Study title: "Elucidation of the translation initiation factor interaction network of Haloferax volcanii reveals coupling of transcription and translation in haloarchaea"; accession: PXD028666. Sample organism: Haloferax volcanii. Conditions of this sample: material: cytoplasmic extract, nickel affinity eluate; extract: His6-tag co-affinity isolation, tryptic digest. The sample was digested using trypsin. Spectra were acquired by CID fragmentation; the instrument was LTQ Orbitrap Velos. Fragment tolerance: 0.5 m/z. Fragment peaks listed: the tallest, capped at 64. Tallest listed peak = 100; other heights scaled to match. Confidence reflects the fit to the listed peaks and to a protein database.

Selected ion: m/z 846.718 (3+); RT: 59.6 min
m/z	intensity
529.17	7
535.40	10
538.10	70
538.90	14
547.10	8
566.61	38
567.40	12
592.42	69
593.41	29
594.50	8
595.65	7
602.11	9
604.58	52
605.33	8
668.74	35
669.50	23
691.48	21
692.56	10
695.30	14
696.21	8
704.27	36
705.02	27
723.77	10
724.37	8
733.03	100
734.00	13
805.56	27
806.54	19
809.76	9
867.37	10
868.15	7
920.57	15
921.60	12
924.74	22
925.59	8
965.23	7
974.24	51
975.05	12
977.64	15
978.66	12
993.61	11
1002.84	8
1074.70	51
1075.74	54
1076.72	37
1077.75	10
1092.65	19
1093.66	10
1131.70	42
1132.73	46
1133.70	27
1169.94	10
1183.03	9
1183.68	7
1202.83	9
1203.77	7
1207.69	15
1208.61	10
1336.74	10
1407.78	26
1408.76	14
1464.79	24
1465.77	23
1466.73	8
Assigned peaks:
535.40: y4
592.42: y5
691.48: y6
805.56: y7
920.57: y8
977.64: y9
1074.70: y10
538.10: y10++
1131.70: y11
566.61: y11++
1202.83: y12
602.11: y12++
1169.94: y21++
1092.65: b9
547.10: b9++
1207.69: b10
604.58: b10++
1336.74: b11
1407.78: b12
704.27: b12++
1464.79: b13
733.03: b13++
867.37: b16++
924.74: b17++
974.24: b18++
1002.84: b19++
965.23: b18-H2O++
668.74: b11++ or b19+++
993.61: b8 or b19-H2O++
593.41: y5 isotope
692.56: y6 isotope
978.66: y9 isotope
1093.66: b9 isotope
1203.77: y12 isotope
1208.61: b10 isotope
1408.76: b12 isotope
1465.77: b13 isotope
Candidates, best first:
1) TVEMHHEEVDQ(+0.98)AGPGDNVGFNVR: 0.80
2) anything else: 0.20